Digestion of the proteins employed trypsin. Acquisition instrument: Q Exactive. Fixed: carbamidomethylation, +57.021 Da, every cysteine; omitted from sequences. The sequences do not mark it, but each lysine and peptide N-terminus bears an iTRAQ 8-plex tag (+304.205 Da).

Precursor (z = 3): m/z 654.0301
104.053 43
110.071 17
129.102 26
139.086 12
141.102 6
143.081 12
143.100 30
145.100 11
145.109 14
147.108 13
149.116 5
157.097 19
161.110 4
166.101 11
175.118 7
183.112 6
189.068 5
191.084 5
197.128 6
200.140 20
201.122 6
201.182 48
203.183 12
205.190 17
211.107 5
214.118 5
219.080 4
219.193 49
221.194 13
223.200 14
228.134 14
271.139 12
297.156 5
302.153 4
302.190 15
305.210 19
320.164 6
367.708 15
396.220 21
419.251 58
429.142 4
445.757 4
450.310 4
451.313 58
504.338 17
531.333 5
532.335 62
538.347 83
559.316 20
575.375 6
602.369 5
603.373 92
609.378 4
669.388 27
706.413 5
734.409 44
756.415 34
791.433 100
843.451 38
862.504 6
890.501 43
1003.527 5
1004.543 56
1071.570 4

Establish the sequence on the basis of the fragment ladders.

Since the precursor at m/z 654.0301 has charge 3+, its neutral mass is 1959.068 Da.

y ladder, read from the C-terminal end, beginning with water plus a proton (19.018):
y1 451.313: +432.295 = K(+304.21)
y2 538.347: +87.034 = S
y3 669.388: +131.041 = M
y4 756.415: +87.027 = S
y5 843.451: +87.036 = S
Last y ion to whole peptide (MH+): 1116.62 = an open gap

Start at 1.007 (a proton) and follow the b series from the N-terminus:
b1 419.251: +418.244 = N with the terminal +304.21
b2 532.335: +113.084 = L/I
b3 603.373: +71.038 = A
b4 734.409: +131.036 = M
b5 791.433: +57.024 = G
b6 890.501: +99.068 = V
b7 1004.543: +114.042 = N

From b 1004.543, y 843.451 and the neutral mass: 113.09 = L/I

Assigned peptide NLAMGVNLSSMSK, theoretical mass 1959.074 Da. The mass differences alone cannot distinguish L from I.

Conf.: high, 99%
Assigned peaks: 791.43: b_5+, 603.37: b_3+, 538.35: y_2+, 532.34: b_2+, 419.25: b_1+, 451.31: y_1+, 1004.54: b_7+, 734.41: b_4+, 890.50: b_6+, 104.05: M immonium, 843.45: y_5+, 756.42: y_4+, 669.39: y_3+, 129.10: int(GV-CO), 305.21: whole tag, 157.10: int(GV), 504.34: a_2+, 228.13: int(NL), 271.14: int(GVN), 862.50: a_6+, 183.11: int(LS-H2O), 575.38: a_3+, 201.12: int(LS), 191.08: int(SM-CO), 189.07: int(MG), 214.12: int(VN), 706.41: a_4+, 219.08: int(SM)